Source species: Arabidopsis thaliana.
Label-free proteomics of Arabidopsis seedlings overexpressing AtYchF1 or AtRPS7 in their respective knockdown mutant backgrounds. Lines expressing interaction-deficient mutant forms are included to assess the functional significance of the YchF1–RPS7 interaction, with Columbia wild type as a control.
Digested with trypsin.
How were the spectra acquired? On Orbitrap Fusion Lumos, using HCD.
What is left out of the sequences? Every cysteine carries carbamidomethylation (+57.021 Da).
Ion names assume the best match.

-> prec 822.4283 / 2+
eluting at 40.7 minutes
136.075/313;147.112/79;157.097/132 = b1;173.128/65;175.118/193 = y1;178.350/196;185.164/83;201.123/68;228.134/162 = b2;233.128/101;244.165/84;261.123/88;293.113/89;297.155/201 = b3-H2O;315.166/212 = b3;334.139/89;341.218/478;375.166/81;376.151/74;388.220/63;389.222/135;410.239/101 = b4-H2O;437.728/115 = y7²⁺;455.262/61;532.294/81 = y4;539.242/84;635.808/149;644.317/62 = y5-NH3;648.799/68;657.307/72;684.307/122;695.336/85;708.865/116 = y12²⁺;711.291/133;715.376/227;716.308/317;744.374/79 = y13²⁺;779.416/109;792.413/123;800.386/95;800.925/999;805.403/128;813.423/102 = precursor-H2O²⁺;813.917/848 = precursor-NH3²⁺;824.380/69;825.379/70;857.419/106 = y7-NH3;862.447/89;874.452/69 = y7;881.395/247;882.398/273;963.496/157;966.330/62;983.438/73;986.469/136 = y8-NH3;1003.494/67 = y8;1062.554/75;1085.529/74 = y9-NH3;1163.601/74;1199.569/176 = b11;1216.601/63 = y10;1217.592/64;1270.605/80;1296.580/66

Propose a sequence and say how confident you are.
(+43.01)-LASINVENVESNRR
Confidence: 90%

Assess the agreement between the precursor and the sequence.
That is an error of +2.0 ppm, since the calculated m/z is 822.4266.

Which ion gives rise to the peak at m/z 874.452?
The signal at m/z 874.452 corresponds to y7, namely the last 7 residues (NVESNRR), charge 1+.

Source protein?
Fructose-bisphosphate aldolase 6, cytosolic (FBA6, Q9SJQ9), residues 40 to 53.